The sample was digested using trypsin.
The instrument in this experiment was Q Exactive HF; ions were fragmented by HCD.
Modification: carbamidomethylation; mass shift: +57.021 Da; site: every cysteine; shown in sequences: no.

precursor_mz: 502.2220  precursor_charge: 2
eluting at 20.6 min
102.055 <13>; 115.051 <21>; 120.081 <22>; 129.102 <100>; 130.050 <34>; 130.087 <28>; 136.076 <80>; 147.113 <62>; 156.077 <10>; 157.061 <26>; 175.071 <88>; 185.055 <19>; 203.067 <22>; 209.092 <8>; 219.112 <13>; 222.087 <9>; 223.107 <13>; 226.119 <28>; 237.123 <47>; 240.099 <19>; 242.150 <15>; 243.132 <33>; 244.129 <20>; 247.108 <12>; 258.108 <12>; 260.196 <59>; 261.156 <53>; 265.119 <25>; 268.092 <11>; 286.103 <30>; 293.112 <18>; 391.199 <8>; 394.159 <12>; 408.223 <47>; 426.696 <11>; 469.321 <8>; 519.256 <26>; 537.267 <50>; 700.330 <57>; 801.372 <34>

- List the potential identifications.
  1. DSTYEFNK, secure, 99%

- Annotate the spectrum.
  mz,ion
102.055,immonium E
120.081,immonium F
129.102,y1-H2O
130.087,y1-NH3
136.076,immonium Y
147.113,y1
175.071,a2
185.055,b2-H2O
203.067,b2
237.123,TY-CO internal
244.129,y2-NH3
247.108,TY-H2O internal
261.156,y2
265.119,TY internal
286.103,b3-H2O
293.112,YE internal
391.199,y3-NH3
394.159,TYE internal
408.223,y3
519.256,y4-H2O
537.267,y4
700.330,y5
801.372,y6

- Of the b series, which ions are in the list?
  b2.

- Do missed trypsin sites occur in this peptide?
  None present.

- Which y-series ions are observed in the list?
  y1, y2, y3, y4, y5 and y6.

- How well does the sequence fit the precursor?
  The m/z calculates to 502.2220, so the error is 0.0 ppm.